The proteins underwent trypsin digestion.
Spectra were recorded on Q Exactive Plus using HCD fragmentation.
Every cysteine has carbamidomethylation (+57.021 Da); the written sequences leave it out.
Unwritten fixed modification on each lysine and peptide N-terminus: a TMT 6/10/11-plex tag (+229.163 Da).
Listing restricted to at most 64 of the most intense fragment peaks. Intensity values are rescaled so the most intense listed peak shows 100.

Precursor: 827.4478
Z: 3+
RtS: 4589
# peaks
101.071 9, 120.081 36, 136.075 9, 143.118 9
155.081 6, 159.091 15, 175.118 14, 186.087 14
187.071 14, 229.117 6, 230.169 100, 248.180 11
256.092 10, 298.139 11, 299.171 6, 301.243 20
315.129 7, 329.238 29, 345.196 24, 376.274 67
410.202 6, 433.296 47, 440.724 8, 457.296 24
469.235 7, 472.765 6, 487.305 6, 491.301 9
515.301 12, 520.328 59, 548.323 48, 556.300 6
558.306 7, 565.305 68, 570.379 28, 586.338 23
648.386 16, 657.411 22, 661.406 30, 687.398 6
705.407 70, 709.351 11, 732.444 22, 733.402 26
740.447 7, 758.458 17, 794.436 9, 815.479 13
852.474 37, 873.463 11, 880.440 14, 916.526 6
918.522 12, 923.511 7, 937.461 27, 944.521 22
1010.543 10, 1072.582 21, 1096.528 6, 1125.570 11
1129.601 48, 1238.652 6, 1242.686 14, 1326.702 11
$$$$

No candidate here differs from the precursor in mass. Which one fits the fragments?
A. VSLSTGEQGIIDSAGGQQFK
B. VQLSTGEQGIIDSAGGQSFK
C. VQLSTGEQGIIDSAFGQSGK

Best fit: C

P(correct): 0.99
Labelled peaks: y_1+ (376.274), y_2+ (433.296), y_3+ (520.328), y_4+ (648.386), y_5+ (705.407), y_6+ (852.474), y_7+ (923.511), y_8+ (1010.543), y_9+ (1125.570), y_10+ (1238.652), b_1+ (329.238), b_2+ (457.296), b_3+ (570.379), b_4+ (657.411), b_5+ (758.458), b_6+ (815.479), b_7+ (944.521), b_8+ (1072.582), b_9+ (1129.601), b_10+ (1242.686), y_5-H2O+ (687.398), b_5-H2O+ (740.447), a_1+ (301.243), a_7+ (916.526), QG internal (186.087), GE internal (187.071), ID internal (229.117), QGI internal (299.171), GEQ internal (315.129), Q immonium (101.071), F immonium (120.081), tag ion (230.169)